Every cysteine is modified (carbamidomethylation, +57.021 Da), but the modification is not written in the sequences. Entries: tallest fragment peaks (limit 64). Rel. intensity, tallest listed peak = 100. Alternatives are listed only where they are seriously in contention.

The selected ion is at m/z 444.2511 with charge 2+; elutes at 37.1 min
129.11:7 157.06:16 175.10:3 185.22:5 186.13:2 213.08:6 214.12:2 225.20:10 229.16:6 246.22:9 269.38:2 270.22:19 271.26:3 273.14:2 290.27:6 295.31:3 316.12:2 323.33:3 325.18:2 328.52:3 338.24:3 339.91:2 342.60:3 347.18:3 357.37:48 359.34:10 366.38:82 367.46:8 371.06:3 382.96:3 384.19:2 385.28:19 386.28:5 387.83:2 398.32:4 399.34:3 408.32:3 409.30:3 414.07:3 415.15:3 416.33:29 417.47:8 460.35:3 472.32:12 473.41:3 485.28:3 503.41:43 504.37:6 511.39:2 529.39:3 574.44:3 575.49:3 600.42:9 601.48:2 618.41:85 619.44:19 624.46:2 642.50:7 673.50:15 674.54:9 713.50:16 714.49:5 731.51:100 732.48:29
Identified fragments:
ion	m/z
a2	129.11
b2	157.06
y1	175.10
y2-NH3	229.16
y2	246.22
b3	270.22
y3	359.34
y7++	366.38
b4	385.28
b4 iso1	386.28
y4	416.33
y4 iso1	417.47
b5	472.32
b5 iso1	473.41
y5	503.41
y5 iso1	504.37
b6-H2O	511.39
b6	529.39
y6-H2O	600.42
y6-H2O iso1	601.48
y6	618.41
y6 iso1	619.44
b7-H2O	624.46
b7	642.50
b8	713.50
y7	731.51
y7 iso1	732.48
Top candidate: GVLDSGLAR [0.99]
Precursor error: +0.5 ppm
Matched intensity: 74%
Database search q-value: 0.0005
Observed mass: 886.488 Da

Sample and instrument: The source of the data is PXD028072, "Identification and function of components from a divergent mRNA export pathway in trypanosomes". Material from Trypanosoma cruzi Dm28c was analysed. Recorded for this sample: strain: Dm28c; genotype: wild type. Proteolytic enzyme: trypsin. The mass spectrometer used for acquisition was LTQ Orbitrap XL ETD. Fragment masses are of low resolution, good to about 0.5 m/z.